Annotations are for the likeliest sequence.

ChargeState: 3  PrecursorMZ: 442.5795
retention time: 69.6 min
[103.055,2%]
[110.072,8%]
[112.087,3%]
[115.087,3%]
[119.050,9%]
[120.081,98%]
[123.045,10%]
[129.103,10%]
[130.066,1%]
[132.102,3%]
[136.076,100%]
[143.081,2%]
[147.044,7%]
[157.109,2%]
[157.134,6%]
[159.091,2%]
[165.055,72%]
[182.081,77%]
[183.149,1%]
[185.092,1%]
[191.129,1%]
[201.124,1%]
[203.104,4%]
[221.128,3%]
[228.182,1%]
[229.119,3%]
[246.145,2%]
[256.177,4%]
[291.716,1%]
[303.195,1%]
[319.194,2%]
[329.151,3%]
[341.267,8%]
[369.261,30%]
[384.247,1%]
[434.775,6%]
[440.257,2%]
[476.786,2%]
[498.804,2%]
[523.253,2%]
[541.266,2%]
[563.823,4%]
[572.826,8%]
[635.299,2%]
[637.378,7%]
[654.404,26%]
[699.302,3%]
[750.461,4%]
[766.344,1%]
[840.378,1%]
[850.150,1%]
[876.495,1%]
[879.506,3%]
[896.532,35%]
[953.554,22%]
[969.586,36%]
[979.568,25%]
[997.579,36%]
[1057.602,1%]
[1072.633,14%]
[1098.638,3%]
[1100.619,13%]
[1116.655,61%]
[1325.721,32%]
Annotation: 182.081 (y1 +Y), 329.151 (y2 +F), 654.404 (b5), 384.247 (b6++ +I), 896.532 (b7 +E), 997.579 (b8 +T), 572.826 (b9++ +F), 637.378 (b5-NH3), 319.194 (b5-NH3++), 750.461 (b6-NH3), 879.506 (b7-NH3), 440.257 (b7-NH3++), 979.568 (b8-H2O), 563.823 (b9-H2O++), 969.586 (a8), 1325.721 (p), 201.124 (int(DI-CO)), 229.119 (int(DI)), 112.087 (imm R-NH3), 120.081 (imm F), 136.076 (imm Y)
Candidate peptides:
  RILRDIETFY (confidence 0.99)
Calculated mass: 1324.7139 Da | Mass error: +2.1 ppm | Backbone bonds with an ion: 5 of 9 | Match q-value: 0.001 | Source protein: Eukaryotic initiation factor 4A-II (EIF4A2, Q14240) | Protein positions: 383-392 | Measured neutral mass: 1324.717 Da

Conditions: Sample origin: Homo sapiens. The sample: extract: MHC class I immunoprecipitated peptides. The peptides under study were measured in the absence of a protease digestion step. The instrument was orbitrap.